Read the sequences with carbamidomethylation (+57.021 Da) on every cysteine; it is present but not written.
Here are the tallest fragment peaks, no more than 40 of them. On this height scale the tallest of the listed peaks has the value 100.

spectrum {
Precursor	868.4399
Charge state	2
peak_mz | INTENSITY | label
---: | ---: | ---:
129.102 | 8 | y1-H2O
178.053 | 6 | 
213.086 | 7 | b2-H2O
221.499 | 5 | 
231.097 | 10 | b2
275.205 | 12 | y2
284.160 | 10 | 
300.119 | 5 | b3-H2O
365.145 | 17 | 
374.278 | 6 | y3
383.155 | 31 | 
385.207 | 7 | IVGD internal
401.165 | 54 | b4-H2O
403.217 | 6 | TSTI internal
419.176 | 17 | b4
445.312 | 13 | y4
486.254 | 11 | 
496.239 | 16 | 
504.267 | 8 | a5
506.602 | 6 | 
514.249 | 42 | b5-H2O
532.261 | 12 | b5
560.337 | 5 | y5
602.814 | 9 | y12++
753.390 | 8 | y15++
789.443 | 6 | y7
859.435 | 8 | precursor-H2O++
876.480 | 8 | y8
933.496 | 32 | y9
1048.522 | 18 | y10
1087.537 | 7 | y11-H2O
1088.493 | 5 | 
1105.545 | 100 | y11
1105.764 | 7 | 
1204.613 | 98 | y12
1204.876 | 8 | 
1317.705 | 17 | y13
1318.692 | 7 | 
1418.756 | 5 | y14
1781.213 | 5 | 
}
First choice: ETSTIVGDGSTQDAVKK 99%
Molecular formula: C71H122N20O30
Explained intensity: 80%
Bond coverage: 13 of 16
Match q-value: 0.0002
Taxon: Arabidopsis thaliana
Measured neutral mass: 1734.865 Da

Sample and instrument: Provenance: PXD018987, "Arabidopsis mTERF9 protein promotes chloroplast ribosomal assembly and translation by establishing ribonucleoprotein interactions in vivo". Sampled organism(s): Arabidopsis thaliana. Enzyme used for proteolysis: trypsin. The spectra were recorded on Q Exactive.